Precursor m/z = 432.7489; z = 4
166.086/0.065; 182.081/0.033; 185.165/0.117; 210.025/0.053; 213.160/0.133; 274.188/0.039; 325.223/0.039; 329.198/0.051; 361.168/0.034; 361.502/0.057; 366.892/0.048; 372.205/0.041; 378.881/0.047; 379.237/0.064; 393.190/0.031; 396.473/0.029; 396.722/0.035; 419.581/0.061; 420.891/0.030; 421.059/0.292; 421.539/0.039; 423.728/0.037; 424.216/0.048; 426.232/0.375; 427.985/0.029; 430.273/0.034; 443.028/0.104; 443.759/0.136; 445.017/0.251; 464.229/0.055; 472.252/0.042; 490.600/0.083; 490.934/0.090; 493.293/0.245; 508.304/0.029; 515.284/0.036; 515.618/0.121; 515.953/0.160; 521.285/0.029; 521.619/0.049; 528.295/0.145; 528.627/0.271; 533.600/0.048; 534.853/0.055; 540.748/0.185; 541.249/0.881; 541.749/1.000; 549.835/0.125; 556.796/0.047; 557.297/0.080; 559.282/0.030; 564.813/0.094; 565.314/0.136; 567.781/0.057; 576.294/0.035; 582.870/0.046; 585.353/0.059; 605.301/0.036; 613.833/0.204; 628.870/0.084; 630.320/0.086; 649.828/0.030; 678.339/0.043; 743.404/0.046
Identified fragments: 379.237 y7^2, 443.759 y8^2, 493.293 y9^2, 329.198 y9^3, 549.835 y10^2, 366.892 y10^3, 585.353 y11^2, 628.870 y12^2, 419.581 y12^3, 472.252 b4, 559.282 b5, 630.320 b6, 743.404 b7, 372.205 b7^2
Putative IDs:
#1 RESVSALVEGAKTKPR [probable, 90%]
Modified residues: none
Elemental formula: C73H130N24O24
Calculated monoisotopic mass: 1726.9690 Da
Precursor mass error: -1.4 ppm
Matched intensity: 16%
Backbone bonds with an ion: 6 of 15
Measured neutral mass: 1726.966 Da

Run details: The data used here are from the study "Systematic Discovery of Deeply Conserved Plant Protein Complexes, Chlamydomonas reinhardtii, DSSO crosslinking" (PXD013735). The sample was obtained from Chlamydomonas reinhardtii. Experimental condition: run type: fraction series; strain: UTEX 90; material: whole-cell native extract; treatment: DSSO crosslinking (0.5 mM, 1 hour); extract: size exclusion chromatography fraction of native extract; fraction: SEC fraction 6. The proteins were cleaved with chymotrypsin. Acquisition: CID on Orbitrap Fusion Lumos.